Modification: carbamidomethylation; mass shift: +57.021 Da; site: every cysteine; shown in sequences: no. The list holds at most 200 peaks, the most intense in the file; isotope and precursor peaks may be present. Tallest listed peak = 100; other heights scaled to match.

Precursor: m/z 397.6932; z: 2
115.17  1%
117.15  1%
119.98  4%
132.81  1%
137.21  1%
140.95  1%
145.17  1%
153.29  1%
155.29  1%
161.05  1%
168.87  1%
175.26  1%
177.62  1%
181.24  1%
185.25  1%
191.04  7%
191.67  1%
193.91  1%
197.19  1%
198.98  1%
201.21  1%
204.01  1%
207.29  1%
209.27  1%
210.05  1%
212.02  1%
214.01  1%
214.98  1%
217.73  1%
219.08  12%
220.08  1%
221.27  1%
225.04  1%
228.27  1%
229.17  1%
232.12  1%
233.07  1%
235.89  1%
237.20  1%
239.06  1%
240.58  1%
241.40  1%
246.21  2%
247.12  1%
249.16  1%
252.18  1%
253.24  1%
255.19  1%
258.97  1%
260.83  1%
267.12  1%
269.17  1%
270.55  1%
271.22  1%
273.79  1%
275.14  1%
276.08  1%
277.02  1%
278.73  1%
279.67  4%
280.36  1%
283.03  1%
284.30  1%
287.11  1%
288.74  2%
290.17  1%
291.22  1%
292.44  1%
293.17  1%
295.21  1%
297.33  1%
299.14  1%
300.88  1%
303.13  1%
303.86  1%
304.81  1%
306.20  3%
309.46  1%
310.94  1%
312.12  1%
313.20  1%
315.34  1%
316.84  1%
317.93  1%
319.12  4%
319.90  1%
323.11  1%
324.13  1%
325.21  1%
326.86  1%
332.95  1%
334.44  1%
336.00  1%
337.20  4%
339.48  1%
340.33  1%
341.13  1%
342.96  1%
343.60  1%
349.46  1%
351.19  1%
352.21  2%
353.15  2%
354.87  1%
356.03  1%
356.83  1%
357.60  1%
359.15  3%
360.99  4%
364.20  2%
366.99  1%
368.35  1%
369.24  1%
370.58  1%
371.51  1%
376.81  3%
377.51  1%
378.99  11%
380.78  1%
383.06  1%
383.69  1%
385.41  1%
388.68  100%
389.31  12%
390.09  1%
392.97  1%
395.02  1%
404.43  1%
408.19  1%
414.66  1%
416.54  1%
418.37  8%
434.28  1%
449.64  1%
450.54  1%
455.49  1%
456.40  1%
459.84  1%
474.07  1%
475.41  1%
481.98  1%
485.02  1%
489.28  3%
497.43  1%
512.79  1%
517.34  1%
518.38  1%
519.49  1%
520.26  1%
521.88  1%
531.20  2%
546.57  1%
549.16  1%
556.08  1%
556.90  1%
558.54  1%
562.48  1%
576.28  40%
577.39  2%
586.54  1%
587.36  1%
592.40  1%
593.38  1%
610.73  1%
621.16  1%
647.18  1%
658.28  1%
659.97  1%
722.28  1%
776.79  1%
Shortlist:
1) AFSAGDAR	near certain, 99%
Mods: none
Chemical formula: C33H51N11O12
Error: -0.0 ppm
Intensity explained: 65%
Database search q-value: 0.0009
Precursor neutral mass: 793.372 Da
Fragment matches: 119.98 -> immonium F | 191.04 -> a2 | 219.08 -> b2 | 246.21 -> y2 | 279.67 -> y6-H2O²⁺ | 288.74 -> y6²⁺ | 306.20 -> b3 | 359.15 -> b4-H2O | 388.68 -> p-H2O²⁺ | 418.37 -> y4 | 489.28 -> y5 | 576.28 -> y6 | 577.39 -> y6 13C

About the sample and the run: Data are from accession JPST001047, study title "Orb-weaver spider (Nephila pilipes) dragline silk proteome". The sample material stems from Nephila pilipes. Sample details: material: dragline silk. The enzyme used for digestion was trypsin. Instrument for these spectra: LTQ Orbitrap. Low-resolution MS/MS; allow 0.5 m/z on fragment masses.